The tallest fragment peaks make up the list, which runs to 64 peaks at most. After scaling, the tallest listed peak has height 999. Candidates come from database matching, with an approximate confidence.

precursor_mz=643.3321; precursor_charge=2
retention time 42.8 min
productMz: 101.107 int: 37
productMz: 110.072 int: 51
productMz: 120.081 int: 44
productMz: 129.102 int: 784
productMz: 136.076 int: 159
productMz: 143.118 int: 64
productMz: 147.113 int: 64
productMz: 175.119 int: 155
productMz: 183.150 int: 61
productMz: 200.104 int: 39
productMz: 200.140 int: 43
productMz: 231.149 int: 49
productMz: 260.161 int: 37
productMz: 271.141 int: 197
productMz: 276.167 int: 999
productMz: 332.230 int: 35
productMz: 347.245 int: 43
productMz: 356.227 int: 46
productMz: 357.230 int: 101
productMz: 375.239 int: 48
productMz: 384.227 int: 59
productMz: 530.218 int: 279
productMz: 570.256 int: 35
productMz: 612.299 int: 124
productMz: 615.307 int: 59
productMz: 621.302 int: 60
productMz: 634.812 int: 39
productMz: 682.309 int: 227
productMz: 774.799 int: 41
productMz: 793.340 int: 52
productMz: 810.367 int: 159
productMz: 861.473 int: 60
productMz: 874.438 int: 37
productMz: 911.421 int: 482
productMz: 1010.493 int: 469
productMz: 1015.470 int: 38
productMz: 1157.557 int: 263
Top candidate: KFVTQGAYDTR
Est. probability: 0.99
Other candidates: none
Modifications: none; Monoisotopic mass: 1284.6463 Da; Precursor mass error: +2.6 ppm; Matched intensity: 59%; Bond coverage: 7 of 10; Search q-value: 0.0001; Observed mass: 1284.650 Da; Residues the ladder does not order: G6-D9
Interpreted peaks:
mz,ion
101.107,a1
120.081,imm(F)
136.076,imm(Y)
175.119,y1
276.167,b2
347.245,a3
357.230,b3-H2O
375.239,b3
634.812,parent-NH3^2
682.309,y6
793.340,y7-NH3
810.367,y7
911.421,y8
1010.493,b9
1157.557,y10

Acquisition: Protein digestion was performed with trypsin. Run on Q Exactive.